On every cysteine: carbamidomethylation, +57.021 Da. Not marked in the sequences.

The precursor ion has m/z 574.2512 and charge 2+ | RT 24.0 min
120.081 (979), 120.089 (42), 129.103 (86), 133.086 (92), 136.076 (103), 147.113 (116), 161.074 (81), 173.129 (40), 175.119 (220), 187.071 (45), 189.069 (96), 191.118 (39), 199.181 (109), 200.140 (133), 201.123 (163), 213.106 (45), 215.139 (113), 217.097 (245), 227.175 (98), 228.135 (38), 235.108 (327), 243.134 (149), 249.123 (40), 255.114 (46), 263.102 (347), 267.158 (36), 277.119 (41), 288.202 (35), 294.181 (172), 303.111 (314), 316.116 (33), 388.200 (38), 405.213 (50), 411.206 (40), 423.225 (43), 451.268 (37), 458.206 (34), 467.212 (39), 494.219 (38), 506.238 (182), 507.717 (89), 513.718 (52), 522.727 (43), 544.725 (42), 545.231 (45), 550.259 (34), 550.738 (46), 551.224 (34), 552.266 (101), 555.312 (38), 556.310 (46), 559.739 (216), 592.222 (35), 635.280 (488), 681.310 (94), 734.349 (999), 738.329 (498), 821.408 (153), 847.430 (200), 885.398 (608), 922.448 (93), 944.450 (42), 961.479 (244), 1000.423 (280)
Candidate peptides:
  FN[Deamidated]FGEEEFK, 99%
Calculated mass: 1146.4870 Da | Share of listed intensity explained: 40% | Cleavages seen: 8 of 8 | Organism: Homo sapiens | Order not shown by the fragments: none
Ions assigned:
120.081 979 imm F
120.089 42 unassigned
129.103 86 y1-H2O
133.086 92 unassigned
136.076 103 unassigned
147.113 116 y1
161.074 81 unassigned
173.129 40 unassigned
175.119 220 unassigned
187.071 45 unassigned
189.069 96 unassigned
191.118 39 unassigned
199.181 109 unassigned
200.140 133 unassigned
201.123 163 unassigned
213.106 45 unassigned
215.139 113 unassigned
217.097 245 unassigned
227.175 98 unassigned
228.135 38 unassigned
235.108 327 a2
243.134 149 unassigned
249.123 40 unassigned
255.114 46 unassigned
263.102 347 b2
267.158 36 unassigned
277.119 41 unassigned
288.202 35 unassigned
294.181 172 y2
303.111 314 unassigned
316.116 33 int(GEE)
388.200 38 unassigned
405.213 50 y3-H2O
411.206 40 unassigned
423.225 43 y3
451.268 37 unassigned
458.206 34 unassigned
467.212 39 unassigned
494.219 38 unassigned
506.238 182 unassigned
507.717 89 unassigned
513.718 52 unassigned
522.727 43 unassigned
544.725 42 unassigned
545.231 45 unassigned
550.259 34 unassigned
550.738 46 unassigned
551.224 34 unassigned
552.266 101 y4
555.312 38 unassigned
556.310 46 unassigned
559.739 216 unassigned
592.222 35 unassigned
635.280 488 unassigned
681.310 94 y5
734.349 999 unassigned
738.329 498 y6
821.408 153 unassigned
847.430 200 unassigned
885.398 608 y7
922.448 93 unassigned
944.450 42 unassigned
961.479 244 unassigned
1000.423 280 y8

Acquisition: Origin (species): Homo sapiens. Experimental condition: run type: fraction series; strain: HEK293; material: cells; fraction: 06. The enzyme used for digestion was trypsin. Note that fragmentation was by HCD.